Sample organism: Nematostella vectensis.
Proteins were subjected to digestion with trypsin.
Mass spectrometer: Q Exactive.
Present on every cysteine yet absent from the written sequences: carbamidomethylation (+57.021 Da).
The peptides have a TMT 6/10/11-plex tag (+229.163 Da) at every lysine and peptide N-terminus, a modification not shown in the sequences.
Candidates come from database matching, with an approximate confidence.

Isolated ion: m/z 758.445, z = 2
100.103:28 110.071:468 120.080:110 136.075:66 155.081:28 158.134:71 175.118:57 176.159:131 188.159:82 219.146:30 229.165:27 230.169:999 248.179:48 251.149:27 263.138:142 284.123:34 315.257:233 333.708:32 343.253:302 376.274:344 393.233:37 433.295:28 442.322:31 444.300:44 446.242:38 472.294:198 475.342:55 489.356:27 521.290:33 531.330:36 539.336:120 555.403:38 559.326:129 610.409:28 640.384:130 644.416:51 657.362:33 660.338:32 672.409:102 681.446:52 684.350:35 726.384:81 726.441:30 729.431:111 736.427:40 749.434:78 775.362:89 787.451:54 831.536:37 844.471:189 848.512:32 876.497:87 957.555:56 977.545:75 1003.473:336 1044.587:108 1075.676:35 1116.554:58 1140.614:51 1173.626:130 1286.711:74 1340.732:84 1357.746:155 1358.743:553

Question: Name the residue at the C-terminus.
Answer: K, lysine.

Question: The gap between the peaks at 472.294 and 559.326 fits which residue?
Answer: The gap equals 87.032 and corresponds to serine (S), which has a residue mass of 87.032.

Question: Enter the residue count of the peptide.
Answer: Peptide length = 9 residues.

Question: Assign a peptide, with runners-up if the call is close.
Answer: IESLGFTYK [firm, 99%]

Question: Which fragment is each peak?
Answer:
* 120.080 = imm(F)
* 136.075 = imm(Y)
* 230.169 = tag ion
* 315.257 = a1
* 343.253 = b1
* 376.274 = y1
* 444.300 = a2
* 472.294 = b2
* 531.330 = a3
* 539.336 = y2
* 559.326 = b3
* 640.384 = y3
* 644.416 = a4
* 672.409 = b4
* 729.431 = b5
* 749.434 = p-H2O++
* 787.451 = y4
* 844.471 = y5
* 876.497 = b6
* 957.555 = y6
* 977.545 = b7
* 1044.587 = y7
* 1140.614 = b8
* 1173.626 = y8

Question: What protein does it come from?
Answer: NAD-dependent epimerase/dehydratase domain-containing protein (NEMVEDRAFT_v1g182064, A7RUD0), residues 330 to 338.